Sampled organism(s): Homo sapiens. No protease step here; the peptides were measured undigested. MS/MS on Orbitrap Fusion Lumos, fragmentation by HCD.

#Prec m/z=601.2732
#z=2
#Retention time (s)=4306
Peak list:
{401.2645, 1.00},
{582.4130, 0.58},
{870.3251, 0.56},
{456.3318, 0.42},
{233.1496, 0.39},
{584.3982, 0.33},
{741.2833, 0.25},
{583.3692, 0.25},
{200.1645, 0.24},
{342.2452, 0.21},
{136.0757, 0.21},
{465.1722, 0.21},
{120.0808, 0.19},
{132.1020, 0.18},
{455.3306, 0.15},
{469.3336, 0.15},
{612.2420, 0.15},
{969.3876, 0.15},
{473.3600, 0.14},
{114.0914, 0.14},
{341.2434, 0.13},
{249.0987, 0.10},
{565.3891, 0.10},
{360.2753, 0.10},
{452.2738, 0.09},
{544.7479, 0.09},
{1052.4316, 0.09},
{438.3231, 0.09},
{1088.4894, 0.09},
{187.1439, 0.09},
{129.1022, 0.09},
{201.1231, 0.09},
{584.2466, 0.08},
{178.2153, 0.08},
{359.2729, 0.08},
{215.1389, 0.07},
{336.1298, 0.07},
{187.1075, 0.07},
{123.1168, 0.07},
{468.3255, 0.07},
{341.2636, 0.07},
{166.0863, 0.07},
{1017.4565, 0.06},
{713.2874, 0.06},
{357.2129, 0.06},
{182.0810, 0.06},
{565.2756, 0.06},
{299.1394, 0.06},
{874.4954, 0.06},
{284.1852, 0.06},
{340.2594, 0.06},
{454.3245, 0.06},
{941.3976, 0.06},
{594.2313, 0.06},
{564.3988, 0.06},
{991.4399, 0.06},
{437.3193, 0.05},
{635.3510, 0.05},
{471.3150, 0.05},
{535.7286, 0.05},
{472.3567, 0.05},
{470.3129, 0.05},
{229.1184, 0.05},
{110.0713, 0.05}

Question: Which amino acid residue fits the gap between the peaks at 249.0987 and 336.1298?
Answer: The interval measures 87.0311 and matches serine (S), residue mass 87.0320.

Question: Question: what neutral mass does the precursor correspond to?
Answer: It is 1200.532 Da, since (m/z − 1.00728) × 2 gives that value.

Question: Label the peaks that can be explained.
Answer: y1 +I 132.1020, y2 +T 233.1496, b2 +[Gln->pyro-Glu]-QH 249.0987, b3 +S 336.1298, b4 +E 465.1722, b5 +F 612.2420, b6 +E 741.2833, b7 +E 870.3251, b8 +V 969.3876, b9++ +T 535.7286, y1-H2O 114.0914, y2-H2O 215.1389, b5-H2O 594.2313, b9-H2O 1052.4316, a5 584.2466, a6 713.2874, a8 941.3976, imm H 110.0713, imm F 120.0808

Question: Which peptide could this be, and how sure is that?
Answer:
* [Gln->pyro-Glu]-QHSEFEEVTI (confident)

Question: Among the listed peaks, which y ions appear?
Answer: y1 and y2.